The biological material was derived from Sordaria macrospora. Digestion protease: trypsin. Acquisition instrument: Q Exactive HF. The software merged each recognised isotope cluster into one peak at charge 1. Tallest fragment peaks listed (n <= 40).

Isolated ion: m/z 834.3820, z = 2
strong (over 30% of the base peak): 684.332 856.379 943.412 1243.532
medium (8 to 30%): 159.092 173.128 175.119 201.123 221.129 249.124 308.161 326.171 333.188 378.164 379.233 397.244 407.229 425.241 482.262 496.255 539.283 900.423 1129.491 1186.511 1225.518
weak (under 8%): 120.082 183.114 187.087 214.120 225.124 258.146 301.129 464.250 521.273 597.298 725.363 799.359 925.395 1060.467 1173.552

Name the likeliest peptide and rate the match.
[-17.0265]-QLTVGGWSGDSTYGTR 0.99

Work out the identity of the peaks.
159.092 immonium W, 173.128 int TV-CO, 175.119 y1, 183.114 int TV-H2O, 201.123 int TV, 214.120 int VGG, 225.124 b2, 258.146 int TVG, 301.129 int GGW, 308.161 b3-H2O, 326.171 b3, 333.188 y3, 397.244 a4, 407.229 b4-H2O, 425.241 b4, 464.250 b5-H2O, 482.262 b5, 496.255 y4, 521.273 b6-H2O, 539.283 b6, 597.298 y5, 684.332 y6, 725.363 b7, 799.359 y7, 856.379 y8, 925.395 y9-H2O, 943.412 y9, 1129.491 y10, 1186.511 y11, 1225.518 y12-H2O, 1243.532 y12

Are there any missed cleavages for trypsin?
Count: 0.